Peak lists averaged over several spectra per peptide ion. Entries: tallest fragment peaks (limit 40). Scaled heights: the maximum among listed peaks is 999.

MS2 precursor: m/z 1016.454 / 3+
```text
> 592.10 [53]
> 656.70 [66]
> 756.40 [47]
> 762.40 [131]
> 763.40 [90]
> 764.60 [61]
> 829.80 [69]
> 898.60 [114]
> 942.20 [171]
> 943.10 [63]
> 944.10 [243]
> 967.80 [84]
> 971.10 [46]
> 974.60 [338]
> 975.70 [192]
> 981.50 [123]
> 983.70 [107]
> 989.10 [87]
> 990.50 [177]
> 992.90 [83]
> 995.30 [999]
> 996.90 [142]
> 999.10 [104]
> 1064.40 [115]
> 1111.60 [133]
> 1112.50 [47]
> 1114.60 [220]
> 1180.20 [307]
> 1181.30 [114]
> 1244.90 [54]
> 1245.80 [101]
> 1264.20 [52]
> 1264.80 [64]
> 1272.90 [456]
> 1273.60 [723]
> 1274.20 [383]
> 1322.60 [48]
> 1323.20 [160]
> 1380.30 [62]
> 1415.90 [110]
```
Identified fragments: y6 (592.10), y13²⁺ (656.70), y15²⁺ (756.40), y8 (762.40), y16²⁺ (829.80), y17²⁺ (898.60), y18²⁺ (942.20), y27³⁺ (944.10), y10 (974.60), y10 isotope (975.70), y28³⁺ (992.90), y20²⁺ (1064.40), y11 (1111.60), y11 isotope (1112.50), y21²⁺ (1114.60), y22²⁺ (1180.20), y23²⁺ (1244.90), y24-H2O²⁺ (1264.20), y25²⁺ (1322.60)
Best hit: AM(+15.99)ANVGEMTLMSHFAEAEHPDGISGAMAR (prob. 98%)
PTMs: oxidation on M2
Formula: C126H199N37O43S4
Theoretical neutral mass: 3046.3405 Da
Explained intensity: 37%
Bond coverage: 16 of 28
From protein: Alanine racemase, catabolic (dadX, P29012)
Protein's organism: Escherichia coli

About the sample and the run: The sample was obtained from Escherichia coli. The fragments were produced by CID. Low-resolution MS/MS; allow 0.5 m/z on fragment masses.